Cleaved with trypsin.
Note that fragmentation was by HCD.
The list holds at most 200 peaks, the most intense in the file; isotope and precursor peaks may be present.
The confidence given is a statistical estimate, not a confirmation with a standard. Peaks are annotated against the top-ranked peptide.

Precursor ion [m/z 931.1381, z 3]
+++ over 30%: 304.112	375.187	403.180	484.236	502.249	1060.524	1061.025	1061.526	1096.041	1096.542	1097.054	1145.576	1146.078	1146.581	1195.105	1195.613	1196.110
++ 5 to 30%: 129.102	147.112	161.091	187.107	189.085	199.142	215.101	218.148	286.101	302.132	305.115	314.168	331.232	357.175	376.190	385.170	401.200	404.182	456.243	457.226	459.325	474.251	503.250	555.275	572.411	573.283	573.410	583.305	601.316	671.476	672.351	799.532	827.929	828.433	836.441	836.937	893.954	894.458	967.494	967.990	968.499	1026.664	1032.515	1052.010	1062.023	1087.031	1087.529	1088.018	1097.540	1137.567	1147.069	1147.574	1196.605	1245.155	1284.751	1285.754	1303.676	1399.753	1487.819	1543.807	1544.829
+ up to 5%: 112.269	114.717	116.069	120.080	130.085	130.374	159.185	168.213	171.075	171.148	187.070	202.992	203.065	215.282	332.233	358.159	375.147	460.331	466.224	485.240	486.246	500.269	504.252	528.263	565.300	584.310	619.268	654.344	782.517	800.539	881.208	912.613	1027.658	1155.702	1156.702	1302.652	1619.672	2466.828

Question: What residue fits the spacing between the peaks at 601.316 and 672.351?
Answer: Difference 71.035, in line with alanine (A) (residue mass 71.037).

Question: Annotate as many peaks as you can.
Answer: 147.112 [y1 +K], 218.148 [y2 +A], 331.232 [y3 +I], 459.325 [y4 +K], 572.411 [y5 +L], 671.476 [y6 +V], 799.532 [y7 +Q], 912.613 [y8 +I], 1026.664 [y9 +N], 1155.702 [y10 +E], 1284.751 [y11 +E], 1399.753 [y12 +D], 1543.807 [y14 +GS], 836.441 [y15++ +Q], 893.954 [y16++ +D], 967.494 [y17++ +F], 1060.524 [y19++ +GE], 1096.041 [y20++ +A], 1145.576 [y21++ +V], 1195.105 [y22++ +V], 189.085 [b2 +TS], 304.112 [b3 +D], 403.180 [b4 +V], 502.249 [b5 +V], 601.316 [b6 +V], 672.351 [b7 +A], 129.102 [y1-H2O], 130.085 [y1-NH3], 782.517 [y7-NH3], 827.929 [y15-NH3++], 1052.010 [y19-NH3++], 1087.031 [y20-H2O++], 1087.529 [y20-NH3++], 171.075 [b2-H2O], 286.101 [b3-H2O], 385.170 [b4-H2O], 484.236 [b5-H2O], 583.305 [b6-H2O], 654.344 [b7-H2O], 1619.672 [b16-NH3], 161.091 [a2], 375.187 [a4], 474.251 [a5], 171.148 [int(VV-CO)], 187.070 [int(GE)], 187.107 [int(DV-CO)], 199.142 [int(VV)], 203.065 [int(SD)], 215.101 [int(DV)], 302.132 [int(SDV)], 314.168 [int(DVV)], 357.175 [int(ENI)], 401.200 [int(SDVV)], 120.080 [immonium F], 305.115 [b3 M+1], 332.233 [y3 M+1], 376.190 [a4 M+1], 404.182 [b4 M+1], 460.331 [y4 M+1], 485.240 [b5-H2O M+1], 503.250 [b5 M+1], 504.252 [b5 M+2], 573.410 [y5 M+1], 584.310 [b6-H2O M+1], 800.539 [y7 M+1], 828.433 [y15-NH3++ M+1], 894.458 [y16++ M+1], 967.990 [y17++ M+1], 968.499 [y17++ M+2], 1027.658 [y9 M+1], 1061.025 [y19++ M+1], 1061.526 [y19++ M+2], 1062.023 [y19++ M+3], 1096.542 [y20++ M+1], 1146.078 [y21++ M+1], 1146.581 [y21++ M+2], 1156.702 [y10 M+1], 1195.613 [y22++ M+1], 1196.110 [y22++ M+2], 1196.605 [y22++ M+3], 1285.754 [y11 M+1]

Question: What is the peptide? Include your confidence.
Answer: TSDVVVAGEFDQGSDEENIQVLKIAK - secure, 99%

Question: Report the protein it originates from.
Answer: Chymotrypsinogen B2 (CTRB2, Q6GPI1), residues 80 to 105; the same sequence is also encoded elsewhere (other genes: 1).

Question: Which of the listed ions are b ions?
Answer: b2, b3, b4, b5, b6 and b7.